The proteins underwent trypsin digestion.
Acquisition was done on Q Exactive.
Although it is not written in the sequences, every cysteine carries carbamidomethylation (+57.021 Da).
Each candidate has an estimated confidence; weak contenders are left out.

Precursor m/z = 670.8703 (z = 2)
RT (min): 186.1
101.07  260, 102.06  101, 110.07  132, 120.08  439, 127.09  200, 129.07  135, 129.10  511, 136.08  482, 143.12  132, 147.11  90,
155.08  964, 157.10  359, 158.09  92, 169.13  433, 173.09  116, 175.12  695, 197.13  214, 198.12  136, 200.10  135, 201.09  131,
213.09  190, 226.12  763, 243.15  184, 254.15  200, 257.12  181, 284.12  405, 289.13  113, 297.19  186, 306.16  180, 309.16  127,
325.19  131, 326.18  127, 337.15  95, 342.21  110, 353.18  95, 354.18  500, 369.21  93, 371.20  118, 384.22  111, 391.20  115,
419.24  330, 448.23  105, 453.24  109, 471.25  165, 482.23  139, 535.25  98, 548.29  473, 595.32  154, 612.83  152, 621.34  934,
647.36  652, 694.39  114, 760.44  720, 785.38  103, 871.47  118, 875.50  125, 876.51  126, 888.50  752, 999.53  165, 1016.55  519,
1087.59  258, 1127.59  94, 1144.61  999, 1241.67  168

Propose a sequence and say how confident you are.
VPGAQQLVELMR
Assignment confidence: 0.99
Also possible: none close

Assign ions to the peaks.
101.07  Imm-Q
102.06  Imm-E
127.09  internal PG-CO
129.07  internal GA
155.08  internal PG
158.09  y1-NH3
169.13  a2
175.12  y1
197.13  b2
200.10  internal AQ
226.12  internal PGA
254.15  b3
257.12  internal QQ
289.13  y2-NH3
297.19  a4
306.16  y2
325.19  b4
354.18  internal PGAQ
419.24  y3
453.24  b5
482.23  internal PGAQQ
548.29  y4
595.32  internal PGAQQL
612.83  y11-NH3++
621.34  y11++
647.36  y5
694.39  b7
760.44  y6
871.47  y7-NH3
888.50  y7
999.53  y8-NH3
1016.55  y8
1087.59  y9
1127.59  y10-NH3
1144.61  y10
1241.67  y11

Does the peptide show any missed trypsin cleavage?
No missed sites.